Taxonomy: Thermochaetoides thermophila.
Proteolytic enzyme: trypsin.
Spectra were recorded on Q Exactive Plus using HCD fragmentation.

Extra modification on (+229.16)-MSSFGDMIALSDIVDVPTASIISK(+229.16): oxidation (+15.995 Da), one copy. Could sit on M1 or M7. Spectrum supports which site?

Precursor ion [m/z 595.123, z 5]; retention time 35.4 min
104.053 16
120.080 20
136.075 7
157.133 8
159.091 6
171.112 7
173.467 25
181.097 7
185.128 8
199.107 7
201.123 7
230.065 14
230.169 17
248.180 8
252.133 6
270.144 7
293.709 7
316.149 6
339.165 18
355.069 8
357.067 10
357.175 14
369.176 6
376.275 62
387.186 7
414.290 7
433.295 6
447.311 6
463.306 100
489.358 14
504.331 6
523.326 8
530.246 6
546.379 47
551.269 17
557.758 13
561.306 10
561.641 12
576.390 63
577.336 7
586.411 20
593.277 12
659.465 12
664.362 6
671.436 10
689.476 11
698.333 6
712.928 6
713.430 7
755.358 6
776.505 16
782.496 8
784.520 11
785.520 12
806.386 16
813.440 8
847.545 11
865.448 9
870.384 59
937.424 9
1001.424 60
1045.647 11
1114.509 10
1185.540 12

Answer: M1 ((+229.16)-M(+15.99)SSFGDMIALSDIVDVPTASIISK(+229.16)). Checked against b3 at 551.269, b5 at 755.358 and b6 at 870.384: M1 fits, no fit for M7.

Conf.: high, 90%
Peaks accounted for: 104.053 (imm. M); 120.080 (imm. F); 157.133 (internal IA-CO); 171.112 (internal PT-CO); 181.097 (internal PT-H2O); 185.128 (internal IA); 199.107 (internal PT); 201.123 (internal LS); 230.169 (intact tag); 252.133 (internal PTA-H2O); 270.144 (internal PTA); 316.149 (internal LSD); 357.175 (internal PTAS); 376.275 (y1); 387.186 (internal ALSD); 463.306 (y2); 523.326 (y8^2+); 551.269 (b3); 576.390 (y3); 689.476 (y4); 698.333 (b4); 755.358 (b5); 776.505 (y5); 806.386 (b6-CH4SO); 847.545 (y6); 870.384 (b6); 937.424 (b7-CH4SO); 1001.424 (b7); 1045.647 (y8); 1114.509 (b8); 1185.540 (b9)